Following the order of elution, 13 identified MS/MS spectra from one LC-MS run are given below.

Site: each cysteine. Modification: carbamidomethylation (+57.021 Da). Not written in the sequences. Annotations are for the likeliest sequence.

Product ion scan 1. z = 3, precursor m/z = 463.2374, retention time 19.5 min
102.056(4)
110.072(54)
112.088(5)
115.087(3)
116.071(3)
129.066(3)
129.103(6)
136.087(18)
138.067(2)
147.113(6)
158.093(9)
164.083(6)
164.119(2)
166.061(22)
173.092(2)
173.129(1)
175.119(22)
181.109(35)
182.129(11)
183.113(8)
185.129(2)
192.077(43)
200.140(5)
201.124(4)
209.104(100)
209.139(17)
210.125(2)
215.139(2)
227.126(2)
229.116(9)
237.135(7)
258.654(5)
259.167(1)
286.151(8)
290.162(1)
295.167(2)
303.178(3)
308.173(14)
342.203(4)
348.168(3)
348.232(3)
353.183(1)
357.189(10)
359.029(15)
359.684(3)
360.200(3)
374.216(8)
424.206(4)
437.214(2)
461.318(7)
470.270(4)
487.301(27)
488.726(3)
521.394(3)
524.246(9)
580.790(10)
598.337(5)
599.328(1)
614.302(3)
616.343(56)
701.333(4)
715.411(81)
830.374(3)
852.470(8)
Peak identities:
m/z 175.119: y1 +R
m/z 303.178: y2 +Q
m/z 360.200: y3 +G
m/z 258.654: y4^2 +R
m/z 359.684: y6^2 +SD
m/z 424.206: y7^2 +E
m/z 488.726: y8^2 +E
m/z 524.246: y9^2 +A
m/z 580.790: y10^2 +L
m/z 158.093: y1-NH3
m/z 286.151: y2-NH3
m/z 614.302: y5-NH3
m/z 701.333: y6-NH3
m/z 830.374: y7-NH3
m/z 210.125: b2-H2O
m/z 200.140: a2
m/z 102.056: imm. E
m/z 112.088: imm. R-NH3
Interpretation: QVLAEESDRGQR - fairly high, 90%
Precursor mass error: +3.8 ppm
Share of listed intensity explained: 14%
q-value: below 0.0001
Looks chimeric with: AHVELAGAR, 2+, precursor 462.26. Ions: b2 209.104, b3 308.173, y4 374.216, b4 437.214, y5 487.301, y6 616.343, y7 715.411, y8 852.470

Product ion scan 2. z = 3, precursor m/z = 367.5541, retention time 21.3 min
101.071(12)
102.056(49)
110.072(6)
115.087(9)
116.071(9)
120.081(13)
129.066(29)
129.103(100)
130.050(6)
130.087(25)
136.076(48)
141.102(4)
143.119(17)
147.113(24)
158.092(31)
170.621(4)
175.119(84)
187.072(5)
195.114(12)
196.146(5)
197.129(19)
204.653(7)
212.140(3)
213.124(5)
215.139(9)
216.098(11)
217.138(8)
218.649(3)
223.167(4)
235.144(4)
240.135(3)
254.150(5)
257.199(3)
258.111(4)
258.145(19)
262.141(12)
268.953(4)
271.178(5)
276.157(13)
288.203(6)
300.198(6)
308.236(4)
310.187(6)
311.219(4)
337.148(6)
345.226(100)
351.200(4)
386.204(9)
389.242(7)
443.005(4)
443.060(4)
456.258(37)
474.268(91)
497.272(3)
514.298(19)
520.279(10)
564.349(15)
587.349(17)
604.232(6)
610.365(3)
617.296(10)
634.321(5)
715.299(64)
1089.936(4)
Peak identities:
m/z 175.119: y1 +R
m/z 288.203: y2 +L
m/z 345.226: y3 +G
m/z 474.268: y4 +E
m/z 587.349: y5 +L
m/z 257.199: b2 +KK
m/z 129.103: b2^2
m/z 514.298: b5 +GAE
m/z 158.092: y1-NH3
m/z 271.178: y2-NH3
m/z 456.258: y4-H2O
m/z 497.272: b5-NH3
m/z 610.365: b6-NH3
m/z 101.071: internal GA-CO
m/z 129.066: internal GA
m/z 187.072: internal EG
m/z 258.111: internal GAE
m/z 386.204: internal KGAE
m/z 102.056: imm. E
Interpretation: KKGAELEGLR - high, 99%
Precursor mass error: +5.0 ppm
Share of listed intensity explained: 56%
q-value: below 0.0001

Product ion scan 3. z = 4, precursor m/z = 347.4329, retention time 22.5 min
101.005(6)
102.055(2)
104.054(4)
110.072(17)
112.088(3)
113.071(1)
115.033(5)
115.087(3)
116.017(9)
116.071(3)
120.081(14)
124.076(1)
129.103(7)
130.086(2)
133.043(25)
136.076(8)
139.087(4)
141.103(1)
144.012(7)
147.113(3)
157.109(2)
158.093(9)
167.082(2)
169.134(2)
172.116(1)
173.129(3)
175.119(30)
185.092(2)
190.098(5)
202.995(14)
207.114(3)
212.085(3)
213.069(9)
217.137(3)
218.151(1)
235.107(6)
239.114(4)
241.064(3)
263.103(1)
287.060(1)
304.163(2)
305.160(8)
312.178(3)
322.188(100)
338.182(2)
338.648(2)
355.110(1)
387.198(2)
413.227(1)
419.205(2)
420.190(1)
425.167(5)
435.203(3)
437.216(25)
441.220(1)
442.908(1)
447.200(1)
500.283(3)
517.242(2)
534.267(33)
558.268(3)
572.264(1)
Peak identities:
m/z 175.119: y1 +R
m/z 312.178: y2 +H
m/z 413.227: y3 +T
m/z 207.114: y3^2
m/z 239.114: b2 +TH
m/z 338.182: b3 +V
m/z 157.109: y1-H2O
m/z 158.093: y1-NH3
m/z 104.054: imm. M
m/z 110.072: imm. H
m/z 112.088: imm. R-NH3
Interpretation: THVLHPASMTHR - fairly high, 90%
Precursor mass error: +2.8 ppm
Share of listed intensity explained: 18%
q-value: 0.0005

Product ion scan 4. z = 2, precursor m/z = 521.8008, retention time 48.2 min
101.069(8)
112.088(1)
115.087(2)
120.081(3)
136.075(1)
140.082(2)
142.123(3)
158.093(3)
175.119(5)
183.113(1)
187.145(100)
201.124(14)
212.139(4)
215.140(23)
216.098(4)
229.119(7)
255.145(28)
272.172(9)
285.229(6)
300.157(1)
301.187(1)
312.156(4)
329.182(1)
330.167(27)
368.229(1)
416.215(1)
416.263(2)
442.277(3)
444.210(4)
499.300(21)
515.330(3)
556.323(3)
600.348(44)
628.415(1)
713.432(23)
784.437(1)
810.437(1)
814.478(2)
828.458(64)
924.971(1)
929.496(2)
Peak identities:
m/z 175.119: y1 +R
m/z 272.172: y2 +P
m/z 442.277: y4 +GL
m/z 499.300: y5 +G
m/z 600.348: y6 +T
m/z 713.432: y7 +I
m/z 828.458: y8 +D
m/z 215.140: b2 +TL
m/z 330.167: b3 +D
m/z 158.093: y1-NH3
m/z 255.145: y2-NH3
m/z 368.229: y3-NH3
m/z 312.156: b3-H2O
m/z 187.145: a2
m/z 216.098: internal TGG
m/z 329.182: internal ITGG
m/z 112.088: imm. R-NH3
Interpretation: TLDITGGLPR - high, 99%
Precursor mass error: +5.0 ppm
Share of listed intensity explained: 83%
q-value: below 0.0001
Looks chimeric with: LDADLVIAGR, 2+, precursor 521.80. Ions: b2 229.119, b3 300.157, y4 416.263, y5 515.330, y6 628.415, y8 814.478

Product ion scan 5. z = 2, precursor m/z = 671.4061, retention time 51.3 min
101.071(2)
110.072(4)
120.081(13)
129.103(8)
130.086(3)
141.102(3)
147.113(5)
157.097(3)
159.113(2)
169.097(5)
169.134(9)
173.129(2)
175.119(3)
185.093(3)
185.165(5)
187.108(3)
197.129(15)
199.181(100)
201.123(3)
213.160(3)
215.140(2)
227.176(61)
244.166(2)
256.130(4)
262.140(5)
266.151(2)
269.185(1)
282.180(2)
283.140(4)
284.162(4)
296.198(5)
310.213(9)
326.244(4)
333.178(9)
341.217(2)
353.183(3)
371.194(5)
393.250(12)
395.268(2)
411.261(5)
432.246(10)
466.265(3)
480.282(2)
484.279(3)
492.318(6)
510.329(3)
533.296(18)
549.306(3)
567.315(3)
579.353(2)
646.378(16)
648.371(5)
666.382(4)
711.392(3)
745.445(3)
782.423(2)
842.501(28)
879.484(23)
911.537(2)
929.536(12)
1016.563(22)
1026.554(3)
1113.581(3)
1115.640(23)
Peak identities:
m/z 147.113: y1 +K
m/z 262.140: y2 +D
m/z 333.178: y3 +A
m/z 432.246: y4 +V
m/z 533.296: y5 +T
m/z 646.378: y6 +L
m/z 745.445: y7 +V
m/z 842.501: y8 +P
m/z 929.536: y9 +S
m/z 1016.563: y10 +S
m/z 1115.640: y11 +V
m/z 227.176: b2 +II
m/z 326.244: b3 +V
m/z 129.103: y1-H2O
m/z 130.086: y1-NH3
m/z 395.268: b4-H2O
m/z 579.353: b6-H2O
m/z 199.181: a2
m/z 159.113: internal VS-CO
m/z 169.097: internal VS-H2O
m/z 169.134: internal PV-CO
m/z 173.129: internal TV-CO
m/z 185.093: internal SP
m/z 185.165: internal IV-CO
m/z 187.108: internal VS
m/z 197.129: internal PV
m/z 201.123: internal TV
m/z 213.160: internal IV
m/z 215.140: internal LT
m/z 266.151: internal SPV-H2O
m/z 284.162: internal SPV
m/z 310.213: internal PVL
m/z 371.194: internal VSSP
m/z 411.261: internal PVLT
m/z 510.329: internal PVLTV
Interpretation: IIVSSPVLTVADK - high, 99%
Precursor mass error: +4.6 ppm
Share of listed intensity explained: 76%
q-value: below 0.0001
Looks chimeric with: VGLNFSPGQSFPASQAHLR, 3+, precursor 671.68. Ions: b2 157.097, y1 175.119, y6 711.392, y7 782.423, y8 879.484, y9 1026.554, y10 1113.581

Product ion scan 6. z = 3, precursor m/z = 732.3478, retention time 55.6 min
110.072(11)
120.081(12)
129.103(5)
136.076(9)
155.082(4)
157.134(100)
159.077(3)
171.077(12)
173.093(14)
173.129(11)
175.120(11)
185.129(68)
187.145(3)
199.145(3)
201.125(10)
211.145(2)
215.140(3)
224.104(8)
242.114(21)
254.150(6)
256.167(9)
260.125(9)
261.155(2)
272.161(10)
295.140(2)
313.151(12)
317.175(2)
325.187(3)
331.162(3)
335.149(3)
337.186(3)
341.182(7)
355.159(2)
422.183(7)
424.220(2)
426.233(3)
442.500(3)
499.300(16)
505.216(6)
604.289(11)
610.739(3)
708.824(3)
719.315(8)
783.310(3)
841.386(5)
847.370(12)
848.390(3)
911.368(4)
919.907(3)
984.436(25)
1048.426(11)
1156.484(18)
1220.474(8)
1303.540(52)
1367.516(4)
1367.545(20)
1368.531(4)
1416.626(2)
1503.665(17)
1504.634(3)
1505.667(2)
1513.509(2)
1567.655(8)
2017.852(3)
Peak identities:
m/z 175.120: y1 +R
m/z 335.149: y2 +C
m/z 422.183: y3 +S
m/z 783.310: y6 +DVM(+15.99)
m/z 911.368: y7 +Q
m/z 1048.426: y8 +H
m/z 1220.474: y10 +GD
m/z 610.739: y10^2
m/z 1367.545: y11 +F
m/z 1567.655: y13 +SI
m/z 919.907: y16^2 +SAL
m/z 185.129: b2 +AL
m/z 256.167: b3 +A
m/z 505.216: y4-CH4SO
m/z 604.289: y5-CH4SO
m/z 719.315: y6-CH4SO
m/z 847.370: y7-CH4SO
m/z 1156.484: y10-CH4SO
m/z 1303.540: y11-CH4SO
m/z 1416.626: y12-CH4SO
m/z 1503.665: y13-CH4SO
m/z 426.233: b5-H2O
m/z 157.134: a2
m/z 155.082: internal AT-H2O
m/z 159.077: internal SA
m/z 173.093: internal AT
m/z 173.129: internal LS-CO
m/z 201.125: internal LS
m/z 242.114: internal ATS-H2O
m/z 254.150: internal SAL-H2O
m/z 260.125: internal ATS
m/z 272.161: internal SAL
m/z 331.162: internal ATSA
m/z 110.072: imm. H
m/z 120.081: imm. F
Interpretation: ALATSALSIFGDHQDVM(+15.99)SCR - high, 99%
Precursor mass error: +3.1 ppm
Share of listed intensity explained: 76%
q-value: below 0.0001

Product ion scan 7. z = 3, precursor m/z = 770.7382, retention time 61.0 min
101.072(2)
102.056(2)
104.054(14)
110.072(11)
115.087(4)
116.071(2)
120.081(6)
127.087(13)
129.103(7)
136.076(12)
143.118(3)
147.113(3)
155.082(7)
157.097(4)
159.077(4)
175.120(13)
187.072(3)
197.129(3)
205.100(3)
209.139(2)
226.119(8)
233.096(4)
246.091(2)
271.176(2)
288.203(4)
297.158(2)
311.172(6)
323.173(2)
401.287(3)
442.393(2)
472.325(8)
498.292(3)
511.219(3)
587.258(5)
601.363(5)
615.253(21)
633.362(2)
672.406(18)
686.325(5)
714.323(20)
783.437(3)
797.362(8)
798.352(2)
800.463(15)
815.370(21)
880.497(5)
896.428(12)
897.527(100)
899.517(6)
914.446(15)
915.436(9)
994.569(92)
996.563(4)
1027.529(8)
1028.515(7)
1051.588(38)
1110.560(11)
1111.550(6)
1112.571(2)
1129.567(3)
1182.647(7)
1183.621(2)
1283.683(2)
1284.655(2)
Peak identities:
m/z 175.120: y1 +R
m/z 288.203: y2 +L
m/z 401.287: y3 +I
m/z 472.325: y4 +A
m/z 601.363: y5 +E
m/z 672.406: y6 +A
m/z 800.463: y7 +Q
m/z 897.527: y8 +P
m/z 994.569: y9 +P
m/z 1051.588: y10 +G
m/z 1182.647: y11 +M
m/z 1283.683: y12 +T
m/z 187.072: b2 +DA
m/z 615.253: b6
m/z 714.323: b7 +V
m/z 815.370: b8 +T
m/z 914.446: b9 +V
m/z 1027.529: b10 +I
m/z 271.176: y2-NH3
m/z 783.437: y7-NH3
m/z 880.497: y8-NH3
m/z 797.362: b8-H2O
m/z 896.428: b9-H2O
m/z 1110.560: b11-H2O
m/z 159.077: a2
m/z 587.258: a6
m/z 686.325: a7
m/z 127.087: internal GP-CO
m/z 155.082: internal GP
m/z 205.100: internal TM-CO
m/z 226.119: internal PQ
m/z 233.096: internal TM
m/z 297.158: internal PQA
m/z 323.173: internal PPQ
m/z 101.072: imm. Q
m/z 102.056: imm. E
m/z 104.054: imm. M
m/z 110.072: imm. H
m/z 136.076: imm. Y
Interpretation: DAYGAHVTVITMGPPQAEAILR - high, 99%
Precursor mass error: +3.9 ppm
Share of listed intensity explained: 85%
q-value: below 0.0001

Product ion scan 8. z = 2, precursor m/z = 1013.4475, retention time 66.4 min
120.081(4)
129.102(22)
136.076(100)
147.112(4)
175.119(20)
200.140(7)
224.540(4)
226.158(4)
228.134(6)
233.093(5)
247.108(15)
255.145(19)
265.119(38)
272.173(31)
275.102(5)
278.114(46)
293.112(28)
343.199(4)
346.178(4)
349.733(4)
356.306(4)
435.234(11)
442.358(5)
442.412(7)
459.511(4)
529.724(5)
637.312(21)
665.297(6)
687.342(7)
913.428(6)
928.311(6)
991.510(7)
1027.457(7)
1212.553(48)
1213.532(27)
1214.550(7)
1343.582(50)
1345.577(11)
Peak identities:
m/z 175.119: y1 +R
m/z 272.173: y2 +P
m/z 435.234: y3 +Y
m/z 637.312: y5 +AM
m/z 913.428: y7 +FE
m/z 1027.457: y8 +N
m/z 1212.553: y10 +GQ
m/z 1343.582: y11 +M
m/z 293.112: b2 +EY
m/z 255.145: y2-NH3
m/z 275.102: b2-H2O
m/z 665.297: b5-H2O
m/z 265.119: a2
m/z 200.140: internal NI-CO
m/z 228.134: internal NI
m/z 278.114: internal YN
m/z 120.081: imm. F
m/z 136.076: imm. Y
Interpretation: EYYNIMGQNFEAMYPR - high, 99%
Precursor mass error: +2.2 ppm
Share of listed intensity explained: 74%
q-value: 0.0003

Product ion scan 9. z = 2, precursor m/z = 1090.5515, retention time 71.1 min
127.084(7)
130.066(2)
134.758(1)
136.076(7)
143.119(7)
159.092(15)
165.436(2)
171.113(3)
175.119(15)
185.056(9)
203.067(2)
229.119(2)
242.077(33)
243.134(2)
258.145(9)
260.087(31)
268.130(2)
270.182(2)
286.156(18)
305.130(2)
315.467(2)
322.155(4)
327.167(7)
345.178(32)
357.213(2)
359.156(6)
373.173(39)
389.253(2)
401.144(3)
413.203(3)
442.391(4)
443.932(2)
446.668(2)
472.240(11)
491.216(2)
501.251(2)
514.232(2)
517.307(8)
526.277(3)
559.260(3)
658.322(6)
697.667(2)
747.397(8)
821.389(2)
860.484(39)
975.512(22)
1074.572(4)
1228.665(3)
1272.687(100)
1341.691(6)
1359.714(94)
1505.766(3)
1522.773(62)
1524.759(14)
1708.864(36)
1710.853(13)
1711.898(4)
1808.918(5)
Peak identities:
m/z 175.119: y1 +R
m/z 389.253: y3 +TI
m/z 517.307: y4 +Q
m/z 747.397: y6 +TE
m/z 860.484: y7 +I
m/z 975.512: y8 +D
m/z 1074.572: y9 +V
m/z 1272.687: y11 +PT
m/z 1359.714: y12 +S
m/z 1522.773: y13 +Y
m/z 1708.864: y14 +W
m/z 203.067: b2 +DS
m/z 260.087: b3 +G
m/z 373.173: b4 +I
m/z 472.240: b5 +V
m/z 658.322: b6 +W
m/z 821.389: b7 +Y
m/z 1341.691: y12-H2O
m/z 1505.766: y13-NH3
m/z 185.056: b2-H2O
m/z 242.077: b3-H2O
m/z 345.178: a4
m/z 143.119: internal GI-CO
m/z 171.113: internal GI
m/z 229.119: internal DI
m/z 258.145: internal SGI
m/z 270.182: internal GIV
m/z 286.156: internal VW
m/z 357.213: internal SGIV
m/z 359.156: internal TEQ
m/z 413.203: internal PTVD
m/z 136.076: imm. Y
m/z 159.092: imm. W
Interpretation: DSGIVWYSPTVDITEQTIR - high, 99%
Precursor mass error: +4.0 ppm
Share of listed intensity explained: 87%
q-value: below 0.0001

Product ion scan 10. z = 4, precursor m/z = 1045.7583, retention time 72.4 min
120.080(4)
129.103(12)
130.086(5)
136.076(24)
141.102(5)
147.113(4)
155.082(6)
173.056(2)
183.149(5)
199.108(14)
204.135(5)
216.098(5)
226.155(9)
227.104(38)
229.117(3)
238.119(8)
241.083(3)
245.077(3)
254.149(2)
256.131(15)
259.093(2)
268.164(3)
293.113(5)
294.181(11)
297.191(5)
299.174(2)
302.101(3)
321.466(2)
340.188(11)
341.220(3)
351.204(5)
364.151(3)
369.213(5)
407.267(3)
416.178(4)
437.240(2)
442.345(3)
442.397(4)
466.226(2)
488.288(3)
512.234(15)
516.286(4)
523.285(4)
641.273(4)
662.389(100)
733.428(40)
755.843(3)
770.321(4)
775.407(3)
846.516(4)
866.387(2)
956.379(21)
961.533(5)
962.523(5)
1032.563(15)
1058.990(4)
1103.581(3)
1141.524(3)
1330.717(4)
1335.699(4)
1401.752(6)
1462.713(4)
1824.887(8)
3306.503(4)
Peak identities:
m/z 147.113: y1 +K
m/z 294.181: y2 +F
m/z 407.267: y3 +L
m/z 204.135: y3^2
m/z 662.389: y6 +PGT
m/z 846.516: y8 +IA
m/z 961.533: y9 +D
m/z 1032.563: y10 +A
m/z 1462.713: y14
m/z 297.191: b3 +APK
m/z 523.285: b5 +PE
m/z 733.428: b7 +PI
m/z 1824.887: b17
m/z 1058.990: b19^2 +YE
m/z 129.103: y1-H2O
m/z 130.086: y1-NH3
m/z 141.102: a2
m/z 155.082: internal GP
m/z 173.056: internal GD
m/z 199.108: internal PE-CO
m/z 226.155: internal PK
m/z 227.104: internal PE
m/z 229.117: internal DI
m/z 238.119: internal PGT-H2O
m/z 241.083: internal EE-H2O
m/z 245.077: internal DE
m/z 256.131: internal PGT
m/z 259.093: internal EE
m/z 268.164: internal PIG
m/z 293.113: internal YE
m/z 340.188: internal EPI
m/z 364.151: internal AYE
m/z 369.213: internal PGTL
m/z 437.240: internal PEPI
m/z 512.234: internal PELGD
m/z 641.273: internal PELGDE
m/z 120.080: imm. F
m/z 136.076: imm. Y
Interpretation: APKPEPIGPIYVCNGCAYEYVPELGDEEADIAPGTLFK - fairly high, 90%
Precursor mass error: +4.4 ppm
Share of listed intensity explained: 79%
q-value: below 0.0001

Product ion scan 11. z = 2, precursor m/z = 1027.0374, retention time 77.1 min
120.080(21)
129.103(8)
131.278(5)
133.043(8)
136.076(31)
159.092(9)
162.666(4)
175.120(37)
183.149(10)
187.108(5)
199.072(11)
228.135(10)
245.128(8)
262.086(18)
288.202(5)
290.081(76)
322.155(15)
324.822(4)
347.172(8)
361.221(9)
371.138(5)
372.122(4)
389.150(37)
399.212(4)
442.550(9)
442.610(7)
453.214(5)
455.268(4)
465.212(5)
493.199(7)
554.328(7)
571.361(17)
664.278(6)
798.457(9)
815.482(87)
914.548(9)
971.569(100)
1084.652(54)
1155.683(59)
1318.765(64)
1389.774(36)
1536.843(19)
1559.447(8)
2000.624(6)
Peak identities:
m/z 175.120: y1 +R
m/z 361.221: y3 +SV
m/z 571.361: y5 +PI
m/z 815.482: y7 +PF
m/z 914.548: y8 +V
m/z 971.569: y9 +G
m/z 1084.652: y10 +I
m/z 1155.683: y11 +A
m/z 1318.765: y12 +Y
m/z 1389.774: y13 +A
m/z 1536.843: y14 +F
m/z 290.081: b2 +CE
m/z 389.150: b3 +V
m/z 664.278: b5 +QF
m/z 554.328: y5-NH3
m/z 798.457: y7-NH3
m/z 371.138: b3-H2O
m/z 133.043: a1
m/z 262.086: a2
m/z 187.108: internal SV
m/z 228.135: internal VQ
m/z 245.128: internal PF
m/z 347.172: internal QFA
m/z 453.214: internal FAYA
m/z 455.268: internal PFPI
m/z 120.080: imm. F
m/z 136.076: imm. Y
Interpretation: CEVQFAYAIGVPFPISVR - high, 99%
Precursor mass error: +4.9 ppm
Share of listed intensity explained: 86%
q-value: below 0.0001

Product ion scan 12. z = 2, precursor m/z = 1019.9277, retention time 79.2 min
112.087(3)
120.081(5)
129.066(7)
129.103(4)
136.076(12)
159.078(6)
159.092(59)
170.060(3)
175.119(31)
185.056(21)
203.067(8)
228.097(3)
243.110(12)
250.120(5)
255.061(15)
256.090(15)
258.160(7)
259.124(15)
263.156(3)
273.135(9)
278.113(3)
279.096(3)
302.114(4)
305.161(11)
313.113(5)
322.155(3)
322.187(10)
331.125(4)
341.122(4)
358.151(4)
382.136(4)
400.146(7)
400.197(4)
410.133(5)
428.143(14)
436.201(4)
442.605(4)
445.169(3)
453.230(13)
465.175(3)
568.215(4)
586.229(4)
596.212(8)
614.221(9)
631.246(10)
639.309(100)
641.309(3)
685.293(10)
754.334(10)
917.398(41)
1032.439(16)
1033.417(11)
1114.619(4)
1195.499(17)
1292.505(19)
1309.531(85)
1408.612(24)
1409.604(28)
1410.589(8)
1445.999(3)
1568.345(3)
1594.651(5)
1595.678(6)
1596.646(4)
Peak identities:
m/z 175.119: y1 +R
m/z 322.187: y2 +F
m/z 453.230: y3 +M
m/z 639.309: y4 +W
m/z 754.334: y5 +D
m/z 917.398: y6 +Y
m/z 1195.499: y8 +YD
m/z 1309.531: y9 +N
m/z 1408.612: y10 +V
m/z 203.067: b2 +DS
m/z 331.125: b4 +AG
m/z 445.169: b5 +N
m/z 631.246: b6 +W
m/z 305.161: y2-NH3
m/z 436.201: y3-NH3
m/z 1292.505: y9-NH3
m/z 185.056: b2-H2O
m/z 256.090: b3-H2O
m/z 313.113: b4-H2O
m/z 428.143: b5-NH3
m/z 614.221: b6-NH3
m/z 129.066: internal AG
m/z 159.078: internal SA
m/z 243.110: internal AGN
m/z 250.120: internal NY-CO
m/z 278.113: internal NY
m/z 279.096: internal YD
m/z 302.114: internal DW
m/z 358.151: internal GNW
m/z 400.197: internal NWV
m/z 465.175: internal YDW
m/z 112.087: imm. R-NH3
m/z 120.081: imm. F
m/z 136.076: imm. Y
m/z 159.092: imm. W
m/z 1409.604: y10 isotope
Interpretation: DSAGNWVNYDYDWMFR - high, 99%
Precursor mass error: +4.6 ppm
Share of listed intensity explained: 78%
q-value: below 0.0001

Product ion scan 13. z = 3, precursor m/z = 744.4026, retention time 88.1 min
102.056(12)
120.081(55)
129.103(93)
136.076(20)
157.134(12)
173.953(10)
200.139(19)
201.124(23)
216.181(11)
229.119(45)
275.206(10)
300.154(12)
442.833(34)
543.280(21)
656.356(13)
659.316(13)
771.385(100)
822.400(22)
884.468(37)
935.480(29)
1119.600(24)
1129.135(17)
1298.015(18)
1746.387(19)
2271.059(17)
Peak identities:
m/z 275.206: y2 +KK
m/z 822.400: y7
m/z 935.480: y8 +L
m/z 1119.600: y10 +AI
m/z 229.119: b2 +DL
m/z 543.280: b5 +KDA
m/z 771.385: b7 +DI
m/z 884.468: b8 +I
m/z 129.103: y1-H2O
m/z 201.124: a2
m/z 200.139: internal AK
m/z 300.154: internal ADI
m/z 102.056: imm. E
Interpretation: DLKDADIIVEAILETMDAKK - fairly high, 90%
Precursor mass error: +4.2 ppm
Share of listed intensity explained: 65%
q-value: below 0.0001

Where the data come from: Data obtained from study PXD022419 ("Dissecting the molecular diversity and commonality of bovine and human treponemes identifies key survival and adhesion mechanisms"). Sample conditions: material: cell pellet. Cleavage enzyme: trypsin. MS used: Q Exactive.